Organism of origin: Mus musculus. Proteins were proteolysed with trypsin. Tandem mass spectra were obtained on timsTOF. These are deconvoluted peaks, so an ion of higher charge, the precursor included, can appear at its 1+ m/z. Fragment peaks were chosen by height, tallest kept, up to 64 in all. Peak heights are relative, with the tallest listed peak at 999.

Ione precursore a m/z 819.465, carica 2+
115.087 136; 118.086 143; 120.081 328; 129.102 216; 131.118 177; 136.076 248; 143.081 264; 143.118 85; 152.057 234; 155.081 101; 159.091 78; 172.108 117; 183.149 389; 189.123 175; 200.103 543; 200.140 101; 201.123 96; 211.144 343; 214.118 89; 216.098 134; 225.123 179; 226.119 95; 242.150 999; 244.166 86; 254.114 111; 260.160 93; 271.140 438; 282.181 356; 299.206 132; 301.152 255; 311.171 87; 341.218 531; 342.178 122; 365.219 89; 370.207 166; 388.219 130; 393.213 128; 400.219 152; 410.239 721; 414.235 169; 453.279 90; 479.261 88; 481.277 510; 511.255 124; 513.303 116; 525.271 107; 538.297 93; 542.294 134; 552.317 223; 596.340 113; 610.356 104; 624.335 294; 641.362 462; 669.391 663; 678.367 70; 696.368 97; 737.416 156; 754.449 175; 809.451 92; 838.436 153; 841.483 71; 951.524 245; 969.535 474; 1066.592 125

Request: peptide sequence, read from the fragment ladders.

With m/z 819.465 and charge 2+, the precursor has a neutral mass of 1636.915 Da.

y-ion ladder, read starting at the C-terminus, from H2O plus a proton (19.018):
y1 118.086: +99.068 = V
y2 189.123: +71.037 = A
y3 260.160: +71.037 = A
y4 388.219: +128.059 = Q
y 669.391: +281.172 = an open gap
The whole peptide (MH+) lies 968.53 above the last y ion, matching an open gap

We read the b series from the N-terminus, starting from a proton (1.007):
b2 242.150: +241.143 = a gap that fits L/I + Q (order open)
b3 341.218: +99.068 = V
b5 542.294: +201.076 = a gap that fits N + S (order open)
b6 641.362: +99.068 = V
b7 754.449: +113.087 = L/I
b8 841.483: +87.034 = S
b9 969.535: +128.052 = Q
b10 1066.592: +97.057 = P

Joining the ladders at b 1066.592 and y 388.219: 184.12 = a gap that fits A + L/I (order open)

What the steps support is <241.143>V<201.076>VLSQP<184.12>QAAV; they leave the rest open. L is written for L/I.

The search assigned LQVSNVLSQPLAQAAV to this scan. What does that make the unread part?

241.143 Da is LQ, whose residues add up to 241.143.
201.076 Da is SN, whose residues add up to 201.075.
184.12 Da is LA, whose residues add up to 184.121.
The whole peptide comes to 1636.915 Da, against 1636.915 measured.

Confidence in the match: 99%
Fragment ions: 115.087 [internal-AA-CO], 118.086 [y1+], 143.081 [internal-AA], 172.108 [internal-AQ-CO], 183.149 [internal-PL-CO], 189.123 [y2+], 200.103 [internal-AQ], 201.123 [internal-LS], 211.144 [internal-PL], 214.118 [internal-NV], 216.098 [internal-SQ], 225.123 [b2-NH3+], 226.119 [internal-QP], 242.150 [b2+], 260.160 [y3+], 271.140 [internal-AQA], 282.181 [internal-PLA], 301.152 [internal-VSN], 341.218 [b3+], 342.178 [internal-AQAA], 370.207 [y4-H2O+], 388.219 [y4+], 400.219 [internal-VSNV], 410.239 [b4-H2O+], 414.235 [internal-SNVL], 481.277 [internal-PLAQA], 525.271 [b5-NH3+], 542.294 [b5+], 552.317 [internal-PLAQAA], 624.335 [b6-NH3+], 641.362 [b6+], 669.391 [y7+], 737.416 [b7-NH3+], 754.449 [b7+], 841.483 [b8+], 951.524 [b9-H2O+], 969.535 [b9+], 1066.592 [b10+]